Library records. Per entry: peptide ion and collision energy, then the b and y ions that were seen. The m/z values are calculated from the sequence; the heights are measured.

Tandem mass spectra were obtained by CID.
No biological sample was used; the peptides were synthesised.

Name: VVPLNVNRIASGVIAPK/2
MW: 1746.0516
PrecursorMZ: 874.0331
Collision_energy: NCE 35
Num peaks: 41
244.166 2 y2
296.197 2 b3
315.203 7 y3
409.281 1 b4
428.269 7 y9^2
428.287 7 y4
503.314 1 b9^2
506.319 3 y10^2
523.324 4 b5
527.355 3 y5
563.341 3 y11^2
582.348 3 b11^2
584.377 5 y6
610.859 7 b12^2
612.875 3 y12^2
622.392 2 b6
660.393 6 b13^2
671.409 8 y7
716.935 3 b14^2
726.438 10 y14^2
736.435 9 b7
742.446 13 y8
752.454 10 b15^2
774.965 91 y15^2
800.980 10 b16^2
824.499 12 y16^2
855.530 100 y9
892.536 3 b8
1005.620 8 b9
1011.631 3 y10
1076.657 13 b10
1125.674 3 y11
1163.690 10 b11
1220.711 6 b12
1224.742 3 y12
1319.779 12 b13
1338.785 3 y13
1432.863 17 b14
1503.901 56 b15
1548.922 5 y15
1600.953 3 b16

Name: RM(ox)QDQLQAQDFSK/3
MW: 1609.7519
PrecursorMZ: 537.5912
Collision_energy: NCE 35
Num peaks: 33
191.110 1 y3^2
216.605 1 b3^2
234.145 7 y2
274.118 4 b4^2
304.144 3 b2
312.653 3 y5^2
338.148 20 b5^2
348.172 9 y6^2
381.213 33 y3
394.690 69 b6^2
412.201 33 y7^2
432.202 5 b3
458.719 86 b7^2
468.743 27 y8^2
494.237 45 b8^2
496.240 19 y4
547.229 6 b4
558.267 17 b9^2
590.286 5 y10^2
615.780 5 b10^2
624.299 40 y5
654.315 2 y11^2
675.288 53 b5
689.314 25 b11^2
695.336 100 y6
727.833 1 y12^2
732.830 21 b12^2
788.372 24 b6
823.394 69 y7
916.431 5 b7
936.479 8 y8
987.468 1 b8
1064.537 1 y9

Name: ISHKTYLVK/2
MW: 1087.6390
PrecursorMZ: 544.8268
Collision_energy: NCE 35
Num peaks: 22
201.123 1 b2
246.181 4 y2
284.166 1 b5^2
312.192 1 y5^2
338.182 7 b3
359.265 3 y3
365.698 1 b6^2
376.239 1 y6^2
422.240 4 b7^2
444.769 100 y7^2
466.277 6 b4
471.774 10 b8^2
488.285 41 y8^2
522.329 19 y4
567.325 2 b5
623.376 22 y5
730.388 4 b6
751.471 26 y6
843.472 7 b7
888.530 8 y7
942.541 27 b8
975.562 3 y8